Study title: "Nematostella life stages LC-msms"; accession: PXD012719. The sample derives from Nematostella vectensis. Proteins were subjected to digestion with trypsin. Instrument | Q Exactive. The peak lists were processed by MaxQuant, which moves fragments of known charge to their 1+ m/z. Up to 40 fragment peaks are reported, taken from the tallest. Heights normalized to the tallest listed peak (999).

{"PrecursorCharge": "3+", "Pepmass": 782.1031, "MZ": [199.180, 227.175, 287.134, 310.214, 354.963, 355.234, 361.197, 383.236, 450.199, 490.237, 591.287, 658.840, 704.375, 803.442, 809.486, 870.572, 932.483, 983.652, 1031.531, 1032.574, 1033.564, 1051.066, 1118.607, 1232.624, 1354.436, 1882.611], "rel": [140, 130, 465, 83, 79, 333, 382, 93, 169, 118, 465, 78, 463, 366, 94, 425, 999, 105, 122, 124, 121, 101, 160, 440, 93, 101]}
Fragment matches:
y2 361.197
y3 490.237
y4 591.287
y5 704.375
y6 803.442
y7 932.483
y10 1232.624
b2 227.175
b3 355.234
a2 199.180
What it could be:
1. IIQLSPSLFINSVEVLTEWR (prob. 90%)
Mods: none | Error: +1.6 ppm | Backbone bonds with an ion: 9 of 19 | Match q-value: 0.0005 | Source protein: Geranylgeranyl transferase type-2 subunit alpha (NEMVEDRAFT_v1g214007, A7SL75) | Species: Nematostella vectensis | Neutral mass: 2343.287 Da